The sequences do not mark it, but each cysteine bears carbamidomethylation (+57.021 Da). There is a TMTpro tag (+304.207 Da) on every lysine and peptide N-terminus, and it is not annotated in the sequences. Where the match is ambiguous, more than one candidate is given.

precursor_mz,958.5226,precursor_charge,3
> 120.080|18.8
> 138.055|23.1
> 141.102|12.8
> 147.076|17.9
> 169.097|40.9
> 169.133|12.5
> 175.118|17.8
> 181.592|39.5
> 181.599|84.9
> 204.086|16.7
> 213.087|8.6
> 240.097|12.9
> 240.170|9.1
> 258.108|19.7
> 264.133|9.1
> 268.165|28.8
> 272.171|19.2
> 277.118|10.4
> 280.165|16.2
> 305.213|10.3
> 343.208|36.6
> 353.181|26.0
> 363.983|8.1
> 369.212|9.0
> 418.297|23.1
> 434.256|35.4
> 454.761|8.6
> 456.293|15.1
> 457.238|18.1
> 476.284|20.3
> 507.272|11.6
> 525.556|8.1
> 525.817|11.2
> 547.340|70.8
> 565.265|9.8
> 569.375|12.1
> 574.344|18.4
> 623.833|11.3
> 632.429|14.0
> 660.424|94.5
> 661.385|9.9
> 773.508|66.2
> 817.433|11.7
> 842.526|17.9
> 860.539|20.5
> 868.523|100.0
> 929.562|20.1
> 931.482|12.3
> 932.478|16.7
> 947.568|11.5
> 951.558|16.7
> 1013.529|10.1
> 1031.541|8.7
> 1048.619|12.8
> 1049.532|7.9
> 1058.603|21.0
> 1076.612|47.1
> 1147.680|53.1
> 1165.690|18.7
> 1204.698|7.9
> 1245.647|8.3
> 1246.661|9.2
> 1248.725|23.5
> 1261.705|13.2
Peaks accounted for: {"141.102": "internal PA-CO", "169.097": "internal PA", "175.118": "y1", "268.165": "internal PAV", "272.171": "y2", "305.213": "tag ion", "343.208": "y3", "353.181": "internal PSPA", "369.212": "internal PAVT", "434.256": "b1", "456.293": "y4", "476.284": "y9-H3PO4++", "525.817": "y10-H3PO4++", "547.340": "b2", "569.375": "y5", "574.344": "y11-H3PO4++", "632.429": "a3", "660.424": "b3", "773.508": "b4", "842.526": "b5-H2O", "860.539": "b5", "868.523": "y8", "929.562": "b6-H2O", "947.568": "b6", "951.558": "y9-H3PO4", "1048.619": "a7", "1049.532": "y9", "1058.603": "b7-H2O", "1076.612": "b7", "1147.680": "y11-H3PO4", "1245.647": "y11", "1246.661": "y11 isotope", "1248.725": "y12-H3PO4"}
Ranking:
  ELILSSEPSPAVTPVT[Phospho]PTTLIAPR (prob. 0.99)
Modifications: phosphorylation on T16
Elemental formula: C120[13C]7H215N28[15N]2O42P
Bonds covered: 15 of 23
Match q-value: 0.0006
Organism: Mus musculus
Neutral mass: 2872.546 Da

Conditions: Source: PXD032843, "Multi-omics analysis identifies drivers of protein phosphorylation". The material is from Mus musculus. Conditions of this sample: strain: Collaborative Cross strains (mixed in multiplex); material: heart; treatment: fasted 6 hours; extract: Fe-NTA phosphopeptide enrichment; multiplexed samples: male and female mice of 58 Collaborative Cross strains plus pooled reference. Proteins were proteolysed with trypsin. Ions fragmented via HCD.